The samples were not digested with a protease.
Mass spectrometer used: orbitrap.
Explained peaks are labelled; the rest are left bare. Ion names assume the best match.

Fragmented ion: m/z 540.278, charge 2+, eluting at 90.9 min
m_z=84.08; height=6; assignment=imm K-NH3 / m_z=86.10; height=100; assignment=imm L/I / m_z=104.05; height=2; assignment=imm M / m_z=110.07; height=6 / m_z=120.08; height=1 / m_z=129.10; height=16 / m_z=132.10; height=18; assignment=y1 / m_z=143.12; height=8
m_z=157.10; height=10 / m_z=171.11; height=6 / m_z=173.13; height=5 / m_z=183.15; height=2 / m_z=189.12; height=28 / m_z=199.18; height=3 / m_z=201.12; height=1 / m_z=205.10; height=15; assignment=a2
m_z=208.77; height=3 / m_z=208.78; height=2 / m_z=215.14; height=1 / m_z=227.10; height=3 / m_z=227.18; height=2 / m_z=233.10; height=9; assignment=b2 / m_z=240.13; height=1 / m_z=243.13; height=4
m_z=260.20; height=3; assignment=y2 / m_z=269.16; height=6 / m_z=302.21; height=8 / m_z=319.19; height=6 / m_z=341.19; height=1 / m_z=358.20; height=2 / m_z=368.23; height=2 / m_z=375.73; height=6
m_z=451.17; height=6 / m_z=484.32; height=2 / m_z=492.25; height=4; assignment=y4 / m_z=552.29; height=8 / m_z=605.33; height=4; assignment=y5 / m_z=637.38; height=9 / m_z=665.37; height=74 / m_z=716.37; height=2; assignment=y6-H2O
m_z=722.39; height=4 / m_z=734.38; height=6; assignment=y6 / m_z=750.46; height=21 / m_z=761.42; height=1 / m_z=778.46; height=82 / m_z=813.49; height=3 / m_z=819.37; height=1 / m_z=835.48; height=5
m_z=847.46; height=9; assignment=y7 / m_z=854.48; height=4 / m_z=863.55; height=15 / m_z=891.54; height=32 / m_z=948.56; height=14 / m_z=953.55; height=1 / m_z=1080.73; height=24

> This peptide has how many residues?
Length: 9 residues.

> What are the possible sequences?
TMIEICEKL (confidence 0.99)

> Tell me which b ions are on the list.
b2.